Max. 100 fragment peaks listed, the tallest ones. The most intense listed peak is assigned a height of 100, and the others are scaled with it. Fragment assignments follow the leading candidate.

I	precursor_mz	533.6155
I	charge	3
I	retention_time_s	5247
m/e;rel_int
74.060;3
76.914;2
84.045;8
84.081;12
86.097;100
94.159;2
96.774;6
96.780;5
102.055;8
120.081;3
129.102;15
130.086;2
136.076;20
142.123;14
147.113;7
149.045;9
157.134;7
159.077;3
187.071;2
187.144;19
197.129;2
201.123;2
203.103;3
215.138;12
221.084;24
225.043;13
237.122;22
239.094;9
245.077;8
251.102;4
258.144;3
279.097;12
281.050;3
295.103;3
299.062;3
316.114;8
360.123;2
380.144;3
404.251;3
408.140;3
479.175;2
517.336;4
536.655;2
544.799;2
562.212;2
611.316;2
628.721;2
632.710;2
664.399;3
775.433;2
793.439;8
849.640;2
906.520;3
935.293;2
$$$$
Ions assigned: y1 at 147.113 | y1++ at 74.060 | y3 at 404.251 | y4 at 517.336 | y5 at 664.399 | y6 at 793.439 | y7 at 906.520 | y10++ at 611.316 | b2 at 215.138 | y1-H2O at 129.102 | y1-NH3 at 130.086 | y2-H2O at 258.144 | y6-H2O at 775.433 | y9-H2O++ at 544.799 | b2-H2O at 197.129 | a2 at 187.144 | internal DE at 245.077 | internal YD-CO at 251.102 | internal YD at 279.097 | internal DEA at 316.114 | internal TYD at 380.144 | internal YDE at 408.140 | internal YDEA at 479.175 | imm E-H2O at 84.045 | imm K-NH3 at 84.081 | imm L/I at 86.097 | imm E at 102.055 | imm F at 120.081 | imm Y at 136.076
Best candidate: ITYDEAIEFLKEK
Reliability: confident
Mods: none
Theoretical neutral mass: 1597.8239 Da
Precursor mass error: +0.5 ppm
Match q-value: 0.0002

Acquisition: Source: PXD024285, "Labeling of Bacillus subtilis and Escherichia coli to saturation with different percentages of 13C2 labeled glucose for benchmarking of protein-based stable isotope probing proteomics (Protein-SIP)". The study covers Escherichia coli and Bacillus subtilis subsp. subtilis 6051-HGW. The sample: strain: ATCC 6051; material: cells; medium: Bacillus minimal medium with glucose; treatment: glucose-2-13C labeling; dose: 0% 13C2 glucose (natural abundance). Proteins were subjected to digestion with trypsin. Which instrument and fragmentation? Q Exactive Plus and HCD.